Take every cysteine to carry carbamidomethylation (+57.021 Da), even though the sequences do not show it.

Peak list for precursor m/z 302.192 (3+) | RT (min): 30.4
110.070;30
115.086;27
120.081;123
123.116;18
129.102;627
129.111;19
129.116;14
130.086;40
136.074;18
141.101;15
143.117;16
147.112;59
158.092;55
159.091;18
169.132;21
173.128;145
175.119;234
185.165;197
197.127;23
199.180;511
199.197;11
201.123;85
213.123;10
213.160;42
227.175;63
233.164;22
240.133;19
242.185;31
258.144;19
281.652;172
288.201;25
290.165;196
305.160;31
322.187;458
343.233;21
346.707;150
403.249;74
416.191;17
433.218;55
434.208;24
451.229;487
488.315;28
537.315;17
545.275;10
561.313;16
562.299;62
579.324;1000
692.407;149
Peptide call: VLIKEFR [confident, 99%]
Mods: none
Theoretical neutral mass: 903.5542 Da
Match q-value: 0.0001
Protein: Phosphatidylinositol transfer protein beta isoform (PITPNB, P48739)
Location: 2-8
Protein's organism: Homo sapiens
Observed mass: 903.554 Da
Order not shown by the fragments: none
Peak identities:
* 175.119 = y1
* 322.187 = y2
* 451.229 = y3
* 579.324 = y4
* 290.165 = y4(2+)
* 692.407 = y5
* 346.707 = y5(2+)
* 403.249 = y6(2+)
* 213.160 = b2
* 158.092 = y1-NH3
* 305.160 = y2-NH3
* 433.218 = y3-H2O
* 561.313 = y4-H2O
* 562.299 = y4-NH3
* 281.652 = y4-NH3(2+)
* 185.165 = a2
* 199.180 = internal-LI-CO
* 227.175 = internal-LI
* 240.133 = internal-KE-H2O
* 242.185 = internal-IK
* 258.144 = internal-KE
* 120.081 = imm F

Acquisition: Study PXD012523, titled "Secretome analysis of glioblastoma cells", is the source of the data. The sample is from Homo sapiens. Conditions of this sample: strain: LN308 glioblastoma cell line; material: conditioned medium (secretome); medium: serum-free DMEM; extract: ethanol-precipitated proteins, tryptic digest. Protease used: trypsin. Note that the data were acquired on Q Exactive with HCD fragmentation.